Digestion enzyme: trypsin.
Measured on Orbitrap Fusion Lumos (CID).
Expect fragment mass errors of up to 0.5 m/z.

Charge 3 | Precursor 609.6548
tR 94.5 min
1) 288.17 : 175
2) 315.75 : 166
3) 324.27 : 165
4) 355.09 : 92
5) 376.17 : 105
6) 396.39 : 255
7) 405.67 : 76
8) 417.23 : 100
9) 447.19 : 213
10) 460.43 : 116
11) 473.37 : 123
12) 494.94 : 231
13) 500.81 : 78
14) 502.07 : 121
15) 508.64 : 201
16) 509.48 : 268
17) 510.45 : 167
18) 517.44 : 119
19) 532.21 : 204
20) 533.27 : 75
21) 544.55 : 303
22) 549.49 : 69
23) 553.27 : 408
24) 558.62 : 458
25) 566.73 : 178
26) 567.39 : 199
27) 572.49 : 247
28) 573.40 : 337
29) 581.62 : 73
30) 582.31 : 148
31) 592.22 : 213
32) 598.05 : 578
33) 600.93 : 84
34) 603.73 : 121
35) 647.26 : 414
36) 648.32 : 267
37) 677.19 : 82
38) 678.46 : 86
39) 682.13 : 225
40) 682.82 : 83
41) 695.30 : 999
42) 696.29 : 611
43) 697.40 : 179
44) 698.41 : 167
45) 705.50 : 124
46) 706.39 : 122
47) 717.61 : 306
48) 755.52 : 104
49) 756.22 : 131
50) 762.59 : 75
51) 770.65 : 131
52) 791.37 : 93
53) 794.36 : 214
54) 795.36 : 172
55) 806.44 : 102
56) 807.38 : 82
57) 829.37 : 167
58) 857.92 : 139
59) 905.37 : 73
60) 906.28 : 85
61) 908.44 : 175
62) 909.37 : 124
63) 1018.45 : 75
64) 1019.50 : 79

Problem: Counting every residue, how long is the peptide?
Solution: The peptide is 13 residues long.

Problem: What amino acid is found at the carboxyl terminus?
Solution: Arginine (R)

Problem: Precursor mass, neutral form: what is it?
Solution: It is 1825.943 Da, since (m/z − 1.00728) × 3 gives that value.

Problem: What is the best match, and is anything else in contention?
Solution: {"LGFDK[TMT6plex]ENVYDELR": 0.99}

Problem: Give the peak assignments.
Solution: 288.17 (y2) | 417.23 (y3) | 532.21 (y4) | 695.30 (y5) | 794.36 (y6) | 908.44 (y7) | 755.52 (y10++) | 829.37 (y11++) | 553.27 (y11+++) | 857.92 (y12++) | 460.43 (b6++) | 517.44 (b7++) | 566.73 (b8++) | 770.65 (b11++) | 1019.50 (y8-H2O) | 603.73 (parent-H2O+++) | 533.27 (y4 13C) | 909.37 (y7 13C)